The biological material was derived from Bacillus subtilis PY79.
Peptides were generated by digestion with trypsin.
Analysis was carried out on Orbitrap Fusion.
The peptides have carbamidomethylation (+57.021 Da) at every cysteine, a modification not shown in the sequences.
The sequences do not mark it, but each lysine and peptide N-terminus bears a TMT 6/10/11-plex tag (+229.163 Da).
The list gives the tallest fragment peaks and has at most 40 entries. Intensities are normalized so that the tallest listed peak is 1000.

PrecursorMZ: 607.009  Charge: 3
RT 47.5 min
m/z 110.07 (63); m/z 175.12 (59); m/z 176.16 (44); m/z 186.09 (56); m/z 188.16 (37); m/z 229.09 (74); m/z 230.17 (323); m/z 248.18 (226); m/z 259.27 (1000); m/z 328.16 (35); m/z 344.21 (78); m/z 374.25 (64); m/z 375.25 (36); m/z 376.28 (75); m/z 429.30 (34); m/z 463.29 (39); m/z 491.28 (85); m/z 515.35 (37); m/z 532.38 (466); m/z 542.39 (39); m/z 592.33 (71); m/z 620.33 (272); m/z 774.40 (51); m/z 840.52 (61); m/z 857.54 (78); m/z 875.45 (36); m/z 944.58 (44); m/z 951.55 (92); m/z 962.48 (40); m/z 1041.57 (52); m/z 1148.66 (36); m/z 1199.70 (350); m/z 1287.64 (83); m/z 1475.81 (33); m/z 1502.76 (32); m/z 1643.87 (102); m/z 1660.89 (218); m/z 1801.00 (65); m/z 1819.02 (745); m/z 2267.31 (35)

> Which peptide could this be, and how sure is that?
NFEPGTSPLDKR
Posterior probability: 99%
Also possible: none in contention

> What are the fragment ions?
* 175.12 = y1
* 230.17 = whole tag
* 344.21 = b1
* 463.29 = a2
* 491.28 = b2
* 515.35 = y2-17
* 532.38 = y2
* 592.33 = a3
* 620.33 = b3
* 774.40 = b5
* 840.52 = y5-17
* 857.54 = y5
* 875.45 = b6
* 944.58 = y6
* 962.48 = b7
* 1199.70 = y9
* 1287.64 = b10
* 1475.81 = y11
* 1819.02 = precursor

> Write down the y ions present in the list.
y1, y2, y5, y6, y9 and y11.

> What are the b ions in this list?
b1, b2, b3, b5, b6, b7 and b10.

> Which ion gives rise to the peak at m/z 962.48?
The peak at m/z 962.48 is the ion b7, which here means the first 7 residues (NFEPGTS), charge 1+.

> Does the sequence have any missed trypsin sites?
Yes, 1: after K11.